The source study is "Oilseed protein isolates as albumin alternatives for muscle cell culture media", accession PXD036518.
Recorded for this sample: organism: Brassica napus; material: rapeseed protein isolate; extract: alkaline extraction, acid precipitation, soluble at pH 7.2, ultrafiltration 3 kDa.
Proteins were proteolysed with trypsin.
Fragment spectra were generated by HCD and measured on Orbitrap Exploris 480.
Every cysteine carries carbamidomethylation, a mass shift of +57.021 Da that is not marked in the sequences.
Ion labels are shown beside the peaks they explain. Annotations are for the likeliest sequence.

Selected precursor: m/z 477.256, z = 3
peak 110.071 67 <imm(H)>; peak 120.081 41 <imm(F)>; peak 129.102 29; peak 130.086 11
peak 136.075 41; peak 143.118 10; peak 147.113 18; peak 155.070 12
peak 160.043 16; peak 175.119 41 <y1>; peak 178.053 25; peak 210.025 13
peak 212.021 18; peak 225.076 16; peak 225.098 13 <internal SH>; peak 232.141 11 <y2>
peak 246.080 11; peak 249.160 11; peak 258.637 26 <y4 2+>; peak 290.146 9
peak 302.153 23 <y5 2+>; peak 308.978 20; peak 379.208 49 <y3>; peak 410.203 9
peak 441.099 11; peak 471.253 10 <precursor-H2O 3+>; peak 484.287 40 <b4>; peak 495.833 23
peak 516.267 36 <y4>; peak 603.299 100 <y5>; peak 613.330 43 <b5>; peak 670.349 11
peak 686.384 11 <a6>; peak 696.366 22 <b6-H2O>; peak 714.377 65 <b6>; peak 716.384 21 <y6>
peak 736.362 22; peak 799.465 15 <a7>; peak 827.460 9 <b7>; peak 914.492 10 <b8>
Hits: {"RIVDETISHFGR": 0.99}
Modifications: none; Explained intensity: 66%; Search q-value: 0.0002; Measured neutral mass: 1428.746 Da; Order taken from the database: R1-D4